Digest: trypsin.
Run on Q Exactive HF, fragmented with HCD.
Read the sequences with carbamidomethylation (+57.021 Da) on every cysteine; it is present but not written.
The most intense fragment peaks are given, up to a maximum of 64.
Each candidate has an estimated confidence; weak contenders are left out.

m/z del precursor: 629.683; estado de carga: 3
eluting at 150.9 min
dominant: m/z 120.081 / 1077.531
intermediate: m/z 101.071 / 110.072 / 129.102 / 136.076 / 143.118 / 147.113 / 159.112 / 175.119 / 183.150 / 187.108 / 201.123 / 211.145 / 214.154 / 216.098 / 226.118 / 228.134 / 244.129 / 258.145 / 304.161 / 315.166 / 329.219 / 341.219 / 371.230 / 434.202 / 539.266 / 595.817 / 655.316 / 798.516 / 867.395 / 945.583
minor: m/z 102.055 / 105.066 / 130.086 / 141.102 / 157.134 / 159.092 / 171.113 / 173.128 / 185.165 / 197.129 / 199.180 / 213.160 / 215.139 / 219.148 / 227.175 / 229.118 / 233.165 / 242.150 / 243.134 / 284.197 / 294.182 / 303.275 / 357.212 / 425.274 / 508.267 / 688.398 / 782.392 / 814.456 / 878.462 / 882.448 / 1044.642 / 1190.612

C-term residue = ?
Arginine (R)

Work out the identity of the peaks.
175.119 is y1 | 304.161 is y2 | 655.316 is y5 | 867.395 is y7 | 434.202 is y7^2+ | 1077.531 is y9 | 539.266 is y9^2+ | 1190.612 is y10 | 595.817 is y10^2+ | 187.108 is b2 | 244.129 is b3 | 357.212 is b4 | 226.118 is b3-H2O | 159.112 is a2 | 329.219 is a4 | 258.145 is internal SGI | 284.197 is internal GIL | 341.219 is internal LVQ | 371.230 is internal SGIL | 101.071 is Q immonium | 102.055 is E immonium | 110.072 is H immonium

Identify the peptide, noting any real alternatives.
VSGILVQLPLPDHVDER
Confidence in the match: secure, 99%

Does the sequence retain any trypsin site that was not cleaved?
No missed cleavages.

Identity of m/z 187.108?
The signal at m/z 187.108 corresponds to b2, namely the first 2 residues (VS), charge 1+.

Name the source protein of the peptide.
Bifunctional methylenetetrahydrofolate dehydrogenase/cyclohydrolase 2, mitochondrial (MTHFD2L, Q9H903), residues 140 to 156.